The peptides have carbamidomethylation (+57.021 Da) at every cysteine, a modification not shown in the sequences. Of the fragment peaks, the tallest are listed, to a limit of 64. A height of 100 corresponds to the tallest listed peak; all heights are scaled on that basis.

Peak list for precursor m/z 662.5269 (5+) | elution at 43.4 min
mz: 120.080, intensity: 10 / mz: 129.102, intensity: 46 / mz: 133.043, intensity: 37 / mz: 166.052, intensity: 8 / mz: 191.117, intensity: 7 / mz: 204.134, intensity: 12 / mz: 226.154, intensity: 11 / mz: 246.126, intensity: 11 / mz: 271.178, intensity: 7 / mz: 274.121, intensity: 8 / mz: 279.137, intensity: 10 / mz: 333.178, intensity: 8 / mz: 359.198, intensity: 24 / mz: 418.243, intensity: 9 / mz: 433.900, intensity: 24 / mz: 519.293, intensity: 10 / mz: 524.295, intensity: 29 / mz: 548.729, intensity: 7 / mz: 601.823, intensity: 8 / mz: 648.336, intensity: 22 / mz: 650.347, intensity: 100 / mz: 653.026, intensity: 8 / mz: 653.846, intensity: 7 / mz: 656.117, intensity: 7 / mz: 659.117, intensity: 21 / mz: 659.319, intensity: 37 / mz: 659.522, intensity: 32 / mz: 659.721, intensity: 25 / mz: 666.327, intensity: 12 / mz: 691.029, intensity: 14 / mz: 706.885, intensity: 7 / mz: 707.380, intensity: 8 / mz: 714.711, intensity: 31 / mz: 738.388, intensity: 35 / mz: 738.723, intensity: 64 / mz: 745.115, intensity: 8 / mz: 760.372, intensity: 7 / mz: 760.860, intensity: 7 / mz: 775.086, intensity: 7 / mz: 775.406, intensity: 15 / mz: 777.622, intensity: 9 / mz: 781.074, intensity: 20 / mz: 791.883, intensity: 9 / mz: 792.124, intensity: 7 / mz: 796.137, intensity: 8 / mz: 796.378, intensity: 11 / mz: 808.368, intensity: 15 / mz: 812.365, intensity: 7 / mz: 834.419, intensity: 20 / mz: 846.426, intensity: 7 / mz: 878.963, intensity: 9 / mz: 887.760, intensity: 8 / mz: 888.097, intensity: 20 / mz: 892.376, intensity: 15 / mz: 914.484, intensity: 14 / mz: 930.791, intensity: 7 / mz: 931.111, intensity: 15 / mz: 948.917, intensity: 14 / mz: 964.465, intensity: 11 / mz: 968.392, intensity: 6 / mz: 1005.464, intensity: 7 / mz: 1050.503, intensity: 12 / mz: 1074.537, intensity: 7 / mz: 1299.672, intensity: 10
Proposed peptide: KAAFTECCQAADKAACLLPKLDELRDEGK 0.99
Modified residues: only the fixed ones | Intensity explained: 79% | Bond coverage: 21 of 28 | From protein: Albumin (ALB, P02768) | Protein positions: 186-214 | Protein's organism: Homo sapiens
Assigned peaks: imm F (120.080) | y1-H2O (129.102) | imm C(cam) (133.043) | y2 (204.134) | internal PK (226.154) | internal CL-CO (246.126) | b3 (271.178) | internal CL (274.121) | y3 (333.178) | y6++ (359.198) | b4 (418.243) | y11+++ (433.900) | b5 (519.293) | b9++ (548.729) | y10++ (601.823) | b6 (648.336) | y11++ (650.347) | precursor-NH3^5 (659.117) | precursor-NH3^5 iso1 (659.319) | precursor-NH3^5 iso2 (659.522) | precursor-NH3^5 iso3 (659.721) | y18+++ (691.029) | y12++ (706.885) | y19+++ (714.711) | y20+++ (738.388) | y20+++ iso1 (738.723) | y21+++ (781.074) | b7 (808.368) | b15++ (812.365) | y22+++ (834.419) | y7 (846.426) | y15++ (878.963) | y23+++ (887.760) | y23+++ iso1 (888.097) | b16++ (892.376) | y16++ (914.484) | b17++ (948.917) | y25+++ (964.465) | b8 (968.392) | b18++ (1005.464) | y9 (1074.537) | y11 (1299.672)

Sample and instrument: The sample material stems from Homo sapiens. The experiment used HCD for fragmentation.